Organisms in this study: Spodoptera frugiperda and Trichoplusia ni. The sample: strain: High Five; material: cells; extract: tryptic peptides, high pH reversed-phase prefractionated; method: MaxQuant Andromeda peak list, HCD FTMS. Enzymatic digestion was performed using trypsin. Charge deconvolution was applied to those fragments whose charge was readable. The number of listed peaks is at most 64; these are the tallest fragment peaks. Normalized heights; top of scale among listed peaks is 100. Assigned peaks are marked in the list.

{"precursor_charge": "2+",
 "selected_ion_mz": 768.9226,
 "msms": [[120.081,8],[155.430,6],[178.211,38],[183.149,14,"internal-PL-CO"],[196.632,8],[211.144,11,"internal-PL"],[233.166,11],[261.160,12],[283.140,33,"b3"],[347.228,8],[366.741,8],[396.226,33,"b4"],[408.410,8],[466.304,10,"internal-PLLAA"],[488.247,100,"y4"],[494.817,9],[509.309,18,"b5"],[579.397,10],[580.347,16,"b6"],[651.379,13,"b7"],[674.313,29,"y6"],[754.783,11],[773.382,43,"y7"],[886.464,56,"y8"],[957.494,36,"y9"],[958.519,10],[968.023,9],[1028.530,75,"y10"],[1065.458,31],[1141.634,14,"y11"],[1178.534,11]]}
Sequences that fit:
1. [+43.0058]-AAPLLAALVADPESR	very likely
PTMs: carbamylation on the N-terminus; Calculated mass: 1535.8308 Da; Explained intensity: 72%; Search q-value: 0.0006; Precursor neutral mass: 1535.831 Da; Order not fixed by the main ion series: A1-P3, A10-D11, P12-R15